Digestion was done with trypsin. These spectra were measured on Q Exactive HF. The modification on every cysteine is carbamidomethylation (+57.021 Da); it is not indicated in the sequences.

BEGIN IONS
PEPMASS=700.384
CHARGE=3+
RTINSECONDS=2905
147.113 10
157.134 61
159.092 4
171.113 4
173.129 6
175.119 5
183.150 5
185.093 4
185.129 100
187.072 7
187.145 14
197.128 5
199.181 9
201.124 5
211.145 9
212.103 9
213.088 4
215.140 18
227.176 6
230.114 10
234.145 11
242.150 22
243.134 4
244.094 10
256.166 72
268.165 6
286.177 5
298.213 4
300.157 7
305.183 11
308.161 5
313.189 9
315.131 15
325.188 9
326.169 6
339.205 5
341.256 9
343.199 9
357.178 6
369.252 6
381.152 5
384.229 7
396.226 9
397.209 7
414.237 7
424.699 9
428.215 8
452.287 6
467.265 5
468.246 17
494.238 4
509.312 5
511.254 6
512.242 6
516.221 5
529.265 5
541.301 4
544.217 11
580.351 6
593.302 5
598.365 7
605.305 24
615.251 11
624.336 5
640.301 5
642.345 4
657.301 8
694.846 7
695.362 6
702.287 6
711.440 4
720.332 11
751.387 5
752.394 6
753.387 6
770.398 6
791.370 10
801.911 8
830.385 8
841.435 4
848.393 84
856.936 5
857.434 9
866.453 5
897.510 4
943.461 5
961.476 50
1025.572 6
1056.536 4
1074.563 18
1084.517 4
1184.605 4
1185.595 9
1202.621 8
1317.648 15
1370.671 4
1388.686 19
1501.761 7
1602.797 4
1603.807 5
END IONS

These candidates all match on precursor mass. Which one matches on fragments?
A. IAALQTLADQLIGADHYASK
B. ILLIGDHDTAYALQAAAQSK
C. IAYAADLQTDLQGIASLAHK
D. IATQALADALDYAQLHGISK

A

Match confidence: 0.99
Fragment ions: y1 = 147.113; a2 = 157.134; IG internal = 171.113; b2 = 185.129; AD internal = 187.072; TL-CO internal = 187.145; TL-H2O internal = 197.128; LI-CO internal = 199.181; QT-H2O internal = 212.103; TL internal = 215.140; LI internal = 227.176; QT internal = 230.114; y2 = 234.145; LQ internal = 242.150; DQ internal = 244.094; b3 = 256.166; TLA-H2O internal = 268.165; TLA internal = 286.177; LAD internal = 300.157; y3 = 305.183; ALQ internal = 313.189; ADQ internal = 315.131; LQT-H2O internal = 325.188; a4 = 341.256; LQT internal = 343.199; DQL internal = 357.178; b4 = 369.252; GADH internal = 381.152; ALQT internal = 414.237; y8^2+ = 424.699; LADQ internal = 428.215; y4 = 468.246; y10-NH3^2+ = 529.265; b6-H2O = 580.351; y11-NH3^2+ = 593.302; y5 = 605.305; y13^2+ = 694.846; b7 = 711.440; y6 = 720.332; y14^2+ = 751.387; y7 = 791.370; y15^2+ = 801.911; y8-H2O = 830.385; y8 = 848.393; y16-H2O^2+ = 856.936; y16-NH3^2+ = 857.434; b9 = 897.510; y9-H2O = 943.461; y9 = 961.476; b10 = 1025.572; y10 = 1074.563; y11-H2O = 1184.605; y11-NH3 = 1185.595; y11 = 1202.621; y12 = 1317.648; y13-H2O = 1370.671; y13 = 1388.686; y14 = 1501.761